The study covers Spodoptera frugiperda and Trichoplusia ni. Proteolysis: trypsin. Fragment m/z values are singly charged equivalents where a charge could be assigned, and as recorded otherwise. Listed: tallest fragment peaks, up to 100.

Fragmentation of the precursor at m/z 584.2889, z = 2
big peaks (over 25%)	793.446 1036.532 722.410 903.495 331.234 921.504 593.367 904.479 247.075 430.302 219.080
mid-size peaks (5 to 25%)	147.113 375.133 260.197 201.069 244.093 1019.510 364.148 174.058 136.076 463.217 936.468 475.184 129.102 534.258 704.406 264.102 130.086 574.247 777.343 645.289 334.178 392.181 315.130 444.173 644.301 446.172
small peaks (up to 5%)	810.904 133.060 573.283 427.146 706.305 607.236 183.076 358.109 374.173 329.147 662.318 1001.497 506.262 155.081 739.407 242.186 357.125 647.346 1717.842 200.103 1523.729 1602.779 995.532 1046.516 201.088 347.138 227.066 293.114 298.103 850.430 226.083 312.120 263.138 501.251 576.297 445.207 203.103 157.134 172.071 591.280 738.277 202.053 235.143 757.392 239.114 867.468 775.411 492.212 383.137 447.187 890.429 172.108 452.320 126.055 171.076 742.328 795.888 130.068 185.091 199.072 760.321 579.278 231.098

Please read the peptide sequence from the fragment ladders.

Precursor neutral mass is 1166.563 Da (m/z 584.2889, charge state 2+).

The y ions, taken from the C-terminus, build up from water plus a proton (19.018):
y1 147.113: +128.095 = K
y2 260.197: +113.084 = L/I
y3 331.234: +71.037 = A
y4 430.302: +99.068 = V
y5 593.367: +163.065 = Y
y6 722.410: +129.043 = E
y7 793.446: +71.036 = A
y8 921.504: +128.058 = Q
y9 1036.532: +115.028 = D
From the last y ion to the whole peptide (MH+): 131.04 = M

Here is the b series, read from the N-terminus and starting from a proton (1.007):
b2 247.075: +246.068 = a gap (could be D + M, in either order)
b3 375.133: +128.058 = Q
b4 446.172: +71.039 = A
b6 738.277: +292.105 = a gap (could be E + Y, in either order)

Match = MDQAEYVALK, mass (calc.) = 1166.564 Da. The mass differences alone cannot distinguish L from I.

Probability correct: 99%
What each peak is:
ion	m/z
y7	793.446
y9	1036.532
y6	722.410
y8-H2O	903.495
y3	331.234
y8	921.504
y5	593.367
y8-NH3	904.479
b2	247.075
y4	430.302
a2	219.080
y1	147.113
b3	375.133
y2	260.197
internal-DQ	244.093
y9-NH3	1019.510
internal-AEY	364.148
imm. Y	136.076
internal-AEYV	463.217
y1-H2O	129.102
y1-NH3	130.086
internal-YVA	334.178
internal-EYV	392.181
internal-DQA	315.130
internal-DQAE	444.173
b4	446.172
internal-AE-H2O	183.076
b3-NH3	358.109
internal-EYV-H2O	374.173
internal-QAE	329.147
y2-H2O	242.186
b3-H2O	357.125
internal-QA	200.103
internal-AE	201.088
a3	347.138
internal-EY	293.114
internal-YV	263.138
b6	738.277
internal-YV-CO	235.143
internal-QAEY	492.212
internal-QA-CO	172.108